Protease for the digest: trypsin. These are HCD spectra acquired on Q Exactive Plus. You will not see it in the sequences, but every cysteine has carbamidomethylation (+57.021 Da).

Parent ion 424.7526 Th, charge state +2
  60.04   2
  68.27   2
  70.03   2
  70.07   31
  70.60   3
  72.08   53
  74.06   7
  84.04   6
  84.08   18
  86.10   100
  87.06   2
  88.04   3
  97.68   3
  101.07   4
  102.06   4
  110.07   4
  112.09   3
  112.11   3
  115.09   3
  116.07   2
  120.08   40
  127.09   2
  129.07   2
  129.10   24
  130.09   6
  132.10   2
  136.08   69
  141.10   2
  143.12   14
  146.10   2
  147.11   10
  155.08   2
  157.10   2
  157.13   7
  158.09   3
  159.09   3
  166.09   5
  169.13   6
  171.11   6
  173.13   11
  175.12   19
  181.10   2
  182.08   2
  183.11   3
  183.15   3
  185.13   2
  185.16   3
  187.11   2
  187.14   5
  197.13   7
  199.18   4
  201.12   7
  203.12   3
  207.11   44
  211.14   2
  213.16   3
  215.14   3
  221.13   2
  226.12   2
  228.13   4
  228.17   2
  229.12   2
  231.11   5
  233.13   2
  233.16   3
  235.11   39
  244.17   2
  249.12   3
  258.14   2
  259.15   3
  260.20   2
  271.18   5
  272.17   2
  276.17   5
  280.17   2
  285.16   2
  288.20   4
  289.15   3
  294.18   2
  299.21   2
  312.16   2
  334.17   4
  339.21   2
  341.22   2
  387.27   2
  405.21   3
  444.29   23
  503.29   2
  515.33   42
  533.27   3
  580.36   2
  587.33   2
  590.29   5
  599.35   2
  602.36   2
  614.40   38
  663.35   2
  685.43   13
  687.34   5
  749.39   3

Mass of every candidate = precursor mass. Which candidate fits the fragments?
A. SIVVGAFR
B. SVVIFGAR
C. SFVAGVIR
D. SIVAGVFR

Choose C, SFVAGVIR.

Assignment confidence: 98%
Peak labels: a1 60.04, immonium V 72.08, immonium L/I 86.10, int AG-CO 101.07, immonium R-NH3 112.09, immonium F 120.08, int AG 129.07, int GV-CO 129.10, int VA-CO 143.12, int GV 157.10, y1-NH3 158.09, int VA 171.11, y1 175.12, int VI-CO 185.16, a2 207.11, int VI 213.16, int VAG 228.13, b2 235.11, y2-NH3 271.18, y2 288.20, b3 334.17, int AGVI 341.22, y3 387.27, b4 405.21, y4 444.29, y5 515.33, y6 614.40